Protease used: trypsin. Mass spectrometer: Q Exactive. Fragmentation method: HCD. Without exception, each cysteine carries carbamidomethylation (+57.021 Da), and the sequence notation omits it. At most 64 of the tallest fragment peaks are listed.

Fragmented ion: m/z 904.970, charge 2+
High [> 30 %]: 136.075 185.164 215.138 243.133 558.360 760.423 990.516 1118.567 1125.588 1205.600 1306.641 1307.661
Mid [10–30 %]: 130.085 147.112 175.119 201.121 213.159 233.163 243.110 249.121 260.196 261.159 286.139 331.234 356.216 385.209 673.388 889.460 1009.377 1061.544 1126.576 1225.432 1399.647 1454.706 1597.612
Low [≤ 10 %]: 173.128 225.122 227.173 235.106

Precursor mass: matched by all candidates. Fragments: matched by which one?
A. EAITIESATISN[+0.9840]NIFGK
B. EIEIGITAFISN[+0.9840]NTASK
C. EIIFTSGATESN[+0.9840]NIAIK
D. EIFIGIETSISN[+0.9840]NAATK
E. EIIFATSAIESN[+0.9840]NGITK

Answer: C
Matched b and y ions by option: 1 for A, 2 for B, 14 for C, 5 for D and 4 for E.

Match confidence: 95%
Identified fragments: 147.112 -> y1, 260.196 -> y2, 331.234 -> y3, 558.360 -> y5, 673.388 -> y6, 760.423 -> y7, 889.460 -> y8, 990.516 -> y9, 1061.544 -> y10, 1118.567 -> y11, 1205.600 -> y12, 1306.641 -> y13, 243.133 -> b2, 356.216 -> b3, 130.085 -> y1-NH3, 225.122 -> b2-H2O, 215.138 -> a2, 227.173 -> internal-II, 233.163 -> internal-IF-CO, 249.121 -> internal-FT, 261.159 -> internal-IF